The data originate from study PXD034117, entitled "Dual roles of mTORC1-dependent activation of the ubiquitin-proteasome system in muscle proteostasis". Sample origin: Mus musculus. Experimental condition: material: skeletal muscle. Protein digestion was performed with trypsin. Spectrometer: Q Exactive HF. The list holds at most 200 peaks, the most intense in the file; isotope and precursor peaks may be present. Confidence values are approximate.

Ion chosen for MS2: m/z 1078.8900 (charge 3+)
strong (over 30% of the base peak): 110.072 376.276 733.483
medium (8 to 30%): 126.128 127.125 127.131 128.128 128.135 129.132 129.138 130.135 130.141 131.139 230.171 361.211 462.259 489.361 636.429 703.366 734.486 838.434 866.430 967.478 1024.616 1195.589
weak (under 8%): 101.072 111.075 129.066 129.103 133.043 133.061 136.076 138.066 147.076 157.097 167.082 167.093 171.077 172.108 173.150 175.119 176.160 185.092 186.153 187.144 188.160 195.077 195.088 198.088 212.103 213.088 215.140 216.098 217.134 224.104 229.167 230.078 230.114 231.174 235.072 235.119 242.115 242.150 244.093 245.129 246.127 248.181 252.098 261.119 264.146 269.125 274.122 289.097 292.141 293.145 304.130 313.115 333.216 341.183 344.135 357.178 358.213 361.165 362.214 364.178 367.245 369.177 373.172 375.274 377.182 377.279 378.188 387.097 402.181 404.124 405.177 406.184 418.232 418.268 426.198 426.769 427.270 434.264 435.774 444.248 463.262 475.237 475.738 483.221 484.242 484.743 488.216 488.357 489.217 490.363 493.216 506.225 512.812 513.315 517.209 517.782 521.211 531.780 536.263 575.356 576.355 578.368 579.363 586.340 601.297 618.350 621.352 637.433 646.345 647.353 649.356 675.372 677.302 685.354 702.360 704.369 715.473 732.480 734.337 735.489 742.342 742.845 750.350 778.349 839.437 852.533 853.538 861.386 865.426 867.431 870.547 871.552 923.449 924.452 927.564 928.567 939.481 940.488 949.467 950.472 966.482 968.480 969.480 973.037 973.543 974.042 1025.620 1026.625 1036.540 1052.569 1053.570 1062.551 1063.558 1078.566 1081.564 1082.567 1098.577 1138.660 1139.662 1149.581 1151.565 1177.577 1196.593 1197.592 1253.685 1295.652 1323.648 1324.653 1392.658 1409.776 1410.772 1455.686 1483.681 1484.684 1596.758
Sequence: [TMT6plex]-MTPSGYTLDQC[Carbamidomethyl]IQTGVDNPGHPFIK[TMT6plex]
Estimated probability: 0.99
PTMs: a TMT 6/10/11-plex tag on the N-terminus, carbamidomethylation on C11 and a TMT 6/10/11-plex tag on K25; Calculated mass: 3233.6255 Da; Error: +7.0 ppm; Share of listed intensity explained: 84%; Species: Mus musculus; Measured neutral mass: 3233.648 Da; Order not shown by the fragments: P3-S4, L8-D9, Q13-T14, G15-V16
Identified fragments: 101.07 immonium Q, 110.07 immonium H, 111.08 immonium H M+1, 126.13 tag reporter, 127.13 tag reporter, 127.13 tag reporter, 128.13 tag reporter, 128.14 tag reporter, 129.10 GV-CO internal, 129.13 tag reporter, 129.14 tag reporter, 130.14 tag reporter, 130.14 tag reporter, 131.14 tag reporter, 133.04 immonium C(cam), 136.08 immonium Y, 157.10 GV internal, 167.08 PS-H2O internal, 167.09 GH-CO internal, 185.09 PS internal, 187.14 TL-CO internal, 195.09 GH internal, 212.10 NP internal, 215.14 TL internal, 216.10 DQ-CO internal, 217.13 PF-CO internal, 224.10 PSG-H2O internal, 230.08 DN internal, 230.11 QT internal, 230.17 intact tag, 231.17 intact tag M+1, 235.12 HP internal, 242.12 PSG internal, 242.15 IQ internal, 244.09 DQ internal, 245.13 PF internal, 246.13 C[Carbamidomethyl]I-CO internal, 269.13 NPG internal, 274.12 C[Carbamidomethyl]I internal, 289.10 QC[Carbamidomethyl] internal, 292.14 PGH internal, 293.15 PGH internal M+1, 333.22 a1, 357.18 LDQ internal, 358.21 PFI internal, 361.21 b1, 362.21 b1 M+1, 367.25 y4²⁺, 373.17 TGVD internal, 376.28 y1, 377.28 y1 M+1, 402.18 QC[Carbamidomethyl]I internal, 404.12 DQC[Carbamidomethyl] internal, 405.18 PSGY internal, 406.18 NPGH internal, 426.20 VDNP internal, 434.26 a2, 435.77 y5²⁺, 444.25 b2-H2O, 462.26 b2, 463.26 b2 M+1, 489.36 y2, 490.36 y2 M+1, 506.23 PSGYT internal, 512.81 y7²⁺, 513.32 y7²⁺ M+1, 517.21 LDQC[Carbamidomethyl] internal, 536.26 PGHPF internal, 618.35 a4, 636.43 y3, 637.43 y3 M+1, 646.35 b4, 647.35 b4 M+1, 675.37 a5, 685.35 b5-H2O, 703.37 b5, 704.37 b5 M+1, 715.47 y4-H2O, 733.48 y4, 734.49 y4 M+1, 735.49 y4 M+2, 838.43 a6, 839.44 a6 M+1, 866.43 b6, 867.43 b6 M+1, 870.55 y5, 871.55 y5 M+1, 927.56 y6, 928.57 y6 M+1, 939.48 a7, 940.49 a7 M+1, 949.47 b7-H2O, 950.47 b7-H2O M+1, 967.48 b7, 968.48 b7 M+1, 969.48 b7 M+2, 1024.62 y7, 1025.62 y7 M+1, 1026.63 y7 M+2, 1062.55 b8-H2O, 1063.56 b8-H2O M+1, 1138.66 y8, 1139.66 y8 M+1, 1177.58 b9-H2O, 1195.59 b9, 1196.59 b9 M+1, 1197.59 b9 M+2, 1253.69 y9, 1295.65 a10, 1323.65 b10, 1324.65 b10 M+1, 1409.78 y11, 1410.77 y11 M+1, 1455.69 a11, 1483.68 b11, 1484.68 b11 M+1, 1596.76 b12